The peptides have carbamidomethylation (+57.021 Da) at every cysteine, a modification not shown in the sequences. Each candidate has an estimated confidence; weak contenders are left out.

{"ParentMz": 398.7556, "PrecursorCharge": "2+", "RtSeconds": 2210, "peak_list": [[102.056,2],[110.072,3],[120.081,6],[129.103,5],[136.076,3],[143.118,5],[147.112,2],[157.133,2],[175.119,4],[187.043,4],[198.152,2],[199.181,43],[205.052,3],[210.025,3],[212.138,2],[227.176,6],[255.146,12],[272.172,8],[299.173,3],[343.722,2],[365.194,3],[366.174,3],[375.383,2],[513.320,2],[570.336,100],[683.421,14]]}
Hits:
* LIGIQPR	0.95
Modifications: none
Molecular formula: C36H65N11O9
Calculated monoisotopic mass: 795.4967 Da
Precursor mass error: -0.0 ppm
Measured neutral mass: 795.497 Da
Peak assignments: 175.119 (y1); 272.172 (y2); 513.320 (y4); 570.336 (y5); 683.421 (y6); 227.176 (b2); 255.146 (y2-NH3); 199.181 (a2); 299.173 (GIQ internal)

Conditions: Digest: trypsin. Note that the data were acquired on Q Exactive with HCD fragmentation.